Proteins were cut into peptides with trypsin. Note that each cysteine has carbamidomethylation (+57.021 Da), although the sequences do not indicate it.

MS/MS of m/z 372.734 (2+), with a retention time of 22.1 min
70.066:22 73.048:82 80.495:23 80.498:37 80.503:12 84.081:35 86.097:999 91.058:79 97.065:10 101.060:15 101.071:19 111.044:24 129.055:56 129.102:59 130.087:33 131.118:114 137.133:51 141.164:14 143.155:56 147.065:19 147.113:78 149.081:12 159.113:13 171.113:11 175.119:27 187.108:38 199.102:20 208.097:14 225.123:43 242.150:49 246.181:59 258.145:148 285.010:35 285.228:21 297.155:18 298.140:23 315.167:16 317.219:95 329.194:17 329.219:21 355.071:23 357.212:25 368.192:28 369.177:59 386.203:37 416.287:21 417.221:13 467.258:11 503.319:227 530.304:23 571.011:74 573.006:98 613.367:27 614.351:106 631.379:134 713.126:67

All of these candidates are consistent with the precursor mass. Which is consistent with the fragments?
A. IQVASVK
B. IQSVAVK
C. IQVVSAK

Final answer: B, IQSVAVK. Matched b and y ions: 5 for A, 7 for B and 4 for C.

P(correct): 99%
Fragment matches: 84.081 (imm(K-17)); 86.097 (imm(L/I)); 101.071 (imm(Q)); 129.102 (y1-18); 130.087 (y1-17); 147.113 (y1); 159.113 (SV-28 internal); 171.113 (VA internal); 187.108 (SV internal); 225.123 (b2-17); 242.150 (b2); 246.181 (y2); 258.145 (SVA internal); 297.155 (QSV-18 internal); 315.167 (QSV internal); 317.219 (y3); 357.212 (SVAV internal); 386.203 (QSVA internal); 416.287 (y4); 503.319 (y5); 613.367 (y6-18); 614.351 (y6-17); 631.379 (y6)